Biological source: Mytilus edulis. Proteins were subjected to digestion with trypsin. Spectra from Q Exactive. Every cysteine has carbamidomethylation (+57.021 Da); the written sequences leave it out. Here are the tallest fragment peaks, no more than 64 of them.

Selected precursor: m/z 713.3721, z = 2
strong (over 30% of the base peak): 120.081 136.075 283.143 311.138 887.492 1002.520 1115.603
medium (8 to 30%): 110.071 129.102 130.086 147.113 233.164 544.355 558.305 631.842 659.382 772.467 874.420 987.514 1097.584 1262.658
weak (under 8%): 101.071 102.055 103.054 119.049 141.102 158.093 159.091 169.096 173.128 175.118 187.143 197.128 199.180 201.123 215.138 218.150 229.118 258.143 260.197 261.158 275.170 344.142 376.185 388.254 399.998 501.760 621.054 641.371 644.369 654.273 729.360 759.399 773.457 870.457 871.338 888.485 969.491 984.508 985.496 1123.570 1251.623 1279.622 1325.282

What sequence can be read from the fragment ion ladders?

With a charge of 2+, the precursor at m/z 713.3721 amounts to 1424.730 Da as a neutral molecule.

y series, read from the C-terminus, beginning at water plus a proton (19.018):
y1 147.113: +128.095 = K
y2 218.150: +71.037 = A
y3 275.170: +57.020 = G
y4 388.254: +113.084 = L/I
y5 544.355: +156.101 = R
y6 659.382: +115.027 = D
y7 772.467: +113.085 = L/I
y8 887.492: +115.025 = D
y9 1002.520: +115.028 = D
y10 1115.603: +113.083 = L/I
y11 1262.658: +147.055 = F
From: last y ion; to: whole peptide (MH+); difference: 163.08 = Y

The b ladder begins at 1.007 (a proton) and is read from the N-terminus:
b2 311.138: +310.131 = possibly F + Y
b ion 654.273: +343.135 = unidentified residues
b ion 1279.622: +625.349 = unidentified residues
Gap from the last b ion to MH+ - H2O: 128.10 = K

Matched peptide: YFLDDLDRLGAK. Calculated mass: 1424.730 Da. The ladders do not distinguish L from I.

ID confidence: secure, 99%
Identified fragments: {"120.081": "F immonium", "129.102": "y1-18", "130.086": "y1-17", "136.075": "Y immonium", "147.113": "y1", "201.123": "y2-17", "218.150": "y2", "229.118": "LD internal", "233.164": "FL-28 internal", "258.143": "y3-17", "261.158": "FL internal", "275.170": "y3", "283.143": "a2", "311.138": "b2", "344.142": "LDD internal", "376.185": "FLD internal", "388.254": "y4", "501.760": "y9(2+)", "544.355": "y5", "558.305": "y10(2+)", "631.842": "y11(2+)", "641.371": "y6-18", "654.273": "b5", "659.382": "y6", "772.467": "y7", "870.457": "y8-17", "887.492": "y8", "984.508": "y9-18", "985.496": "y9-17", "1002.520": "y9", "1097.584": "y10-18", "1115.603": "y10", "1262.658": "y11", "1279.622": "b11"}